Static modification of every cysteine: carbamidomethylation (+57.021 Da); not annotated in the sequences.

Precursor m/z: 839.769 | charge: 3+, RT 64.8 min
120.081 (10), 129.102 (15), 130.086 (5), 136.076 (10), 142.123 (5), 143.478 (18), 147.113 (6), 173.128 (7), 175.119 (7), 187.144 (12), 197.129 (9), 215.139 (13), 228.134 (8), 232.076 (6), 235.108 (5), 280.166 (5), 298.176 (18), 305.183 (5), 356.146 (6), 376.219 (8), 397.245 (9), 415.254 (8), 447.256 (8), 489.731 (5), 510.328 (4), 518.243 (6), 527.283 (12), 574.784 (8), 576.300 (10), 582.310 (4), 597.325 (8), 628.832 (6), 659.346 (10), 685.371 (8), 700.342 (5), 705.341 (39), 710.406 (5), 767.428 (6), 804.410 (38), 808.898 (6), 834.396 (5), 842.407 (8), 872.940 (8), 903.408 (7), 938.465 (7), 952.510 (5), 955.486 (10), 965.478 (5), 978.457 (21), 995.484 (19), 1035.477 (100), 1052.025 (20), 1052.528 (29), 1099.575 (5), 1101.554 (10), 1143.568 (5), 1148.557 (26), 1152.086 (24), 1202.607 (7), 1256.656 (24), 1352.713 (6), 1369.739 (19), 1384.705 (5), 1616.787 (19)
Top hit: not identified
Observed mass: 2516.285 Da

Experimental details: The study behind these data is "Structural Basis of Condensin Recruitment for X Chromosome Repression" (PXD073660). Source organism: Caenorhabditis elegans. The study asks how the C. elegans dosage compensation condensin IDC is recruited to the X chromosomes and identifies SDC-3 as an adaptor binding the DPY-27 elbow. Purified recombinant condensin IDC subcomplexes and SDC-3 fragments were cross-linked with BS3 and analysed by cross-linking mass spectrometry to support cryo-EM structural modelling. Sample conditions: treatment: BS3 cross-linking; dose: 0.5 mM BS3; extract: in-gel trypsin digest of cross-linked bands. The peptides result from digestion with trypsin. The spectra were recorded on Orbitrap Ascend.